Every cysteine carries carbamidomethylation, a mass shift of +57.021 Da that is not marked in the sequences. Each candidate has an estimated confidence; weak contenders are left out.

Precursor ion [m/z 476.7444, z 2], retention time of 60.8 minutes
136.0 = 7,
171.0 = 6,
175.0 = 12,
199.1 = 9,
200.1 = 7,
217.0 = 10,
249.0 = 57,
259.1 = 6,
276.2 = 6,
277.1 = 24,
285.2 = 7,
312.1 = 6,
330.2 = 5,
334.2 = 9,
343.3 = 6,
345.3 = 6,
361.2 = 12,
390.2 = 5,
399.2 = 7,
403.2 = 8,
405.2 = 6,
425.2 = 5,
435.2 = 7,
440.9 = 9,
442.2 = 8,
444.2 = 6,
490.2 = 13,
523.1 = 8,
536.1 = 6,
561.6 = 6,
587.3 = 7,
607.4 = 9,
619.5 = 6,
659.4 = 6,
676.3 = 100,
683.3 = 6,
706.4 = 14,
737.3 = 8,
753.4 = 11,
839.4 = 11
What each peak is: y6+ = 676.3 | a2+ = 249.0 | b2+ = 277.1 | y4+ = 490.2 | y1+ = 175.0 | y7+ = 839.4 | b3+ = 334.2 | y3+ = 403.2 | Imm-Y = 136.0 | a4+ = 435.2 | y6-NH3+ = 659.4 | b2-H2O+ = 259.1
Assignment: LYGESLDR 99%
PTMs: none
Elemental formula: C41H65N11O15
Monoisotopic mass: 951.4662 Da
Backbone bonds with an ion: 6 of 7
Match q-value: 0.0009
Precursor neutral mass: 951.474 Da
Order not shown by the fragments: L6-D7

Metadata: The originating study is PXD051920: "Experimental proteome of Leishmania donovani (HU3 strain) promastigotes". The sample material stems from Leishmania donovani. Mid-log promastigotes lysed in SDS/urea buffer; S-Trap trypsin digestion or short-run SDS-PAGE in-gel digestion with trypsin or chymotrypsin; C18 desalting; nanoLC (180 min gradient, C18) on LTQ-Orbitrap Velos Pro, top-20 DDA with dynamic exclusion. Sample conditions: strain: HU3; material: promastigote cells; time: mid-logarithmic growth phase; medium: RPMI with 10% fetal bovine serum and hemin. Digestion was done with trypsin. The peptides were measured on LTQ Orbitrap Velos. Fragments were measured at unit resolution, so match them within 0.5 m/z.